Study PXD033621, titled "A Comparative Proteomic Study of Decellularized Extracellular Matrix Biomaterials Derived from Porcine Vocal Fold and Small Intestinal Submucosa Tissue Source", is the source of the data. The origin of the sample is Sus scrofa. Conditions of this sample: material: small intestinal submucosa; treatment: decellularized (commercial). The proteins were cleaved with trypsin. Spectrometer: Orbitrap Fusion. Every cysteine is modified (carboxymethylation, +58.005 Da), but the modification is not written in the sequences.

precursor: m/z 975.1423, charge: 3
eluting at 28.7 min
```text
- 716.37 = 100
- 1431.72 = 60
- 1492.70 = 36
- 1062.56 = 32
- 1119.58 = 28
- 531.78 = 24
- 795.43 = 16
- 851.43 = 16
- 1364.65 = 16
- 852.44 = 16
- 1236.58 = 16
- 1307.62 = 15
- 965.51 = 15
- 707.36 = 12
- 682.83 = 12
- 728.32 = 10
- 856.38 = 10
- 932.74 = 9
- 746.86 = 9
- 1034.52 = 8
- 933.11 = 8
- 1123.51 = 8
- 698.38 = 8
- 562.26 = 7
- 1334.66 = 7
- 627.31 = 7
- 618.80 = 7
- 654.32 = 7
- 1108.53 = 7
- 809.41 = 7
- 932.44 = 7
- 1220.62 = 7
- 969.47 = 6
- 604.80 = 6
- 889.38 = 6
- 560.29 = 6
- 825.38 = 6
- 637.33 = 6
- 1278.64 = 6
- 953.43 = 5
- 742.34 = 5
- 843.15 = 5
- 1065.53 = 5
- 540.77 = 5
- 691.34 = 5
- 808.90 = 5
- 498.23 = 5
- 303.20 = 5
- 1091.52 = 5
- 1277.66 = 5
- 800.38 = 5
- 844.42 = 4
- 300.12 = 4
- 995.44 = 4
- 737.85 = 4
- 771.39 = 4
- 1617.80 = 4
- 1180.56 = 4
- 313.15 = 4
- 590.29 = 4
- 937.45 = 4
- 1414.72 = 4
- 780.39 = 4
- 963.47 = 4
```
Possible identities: {"GAP[Oxidation]GEKGEGGPP[Oxidation]GIAGQPGGTGPP[Oxidation]GPP[Oxidation]GPQGVK": "toss-up"}
Neutral mass: 2922.405 Da
Assignments:
y16^2+ 716.37
y16 1431.72
b17 1492.70
y11 1062.56
y12 1119.58
y11^2+ 531.78
y8 795.43
b16 1364.65
y9 852.44
b14 1236.58
b15 1307.62
y10 965.51
y16-H2O^2+ 707.36
b16^2+ 682.83
b10 856.38
b17^2+ 746.86
y23^2+ 1034.52
b13 1123.51
y7 698.38
b13^2+ 562.26
y15 1334.66
b14^2+ 618.80
b15^2+ 654.32
y18^2+ 13C 809.41
y13 1220.62
prec-NH3^3+ 969.47
y12^2+ 560.29
b11 953.43
b8 742.34
y18^2+ 808.90
y3 303.20
y14 1277.66
y18-NH3^2+ 800.38
y19^2+ 844.42
internal P[Oxidation]GE 300.12
b17-H2O^2+ 737.85
y17-H2O^2+ 771.39
internal PGGT 313.15
y16-NH3 1414.72
y17^2+ 780.39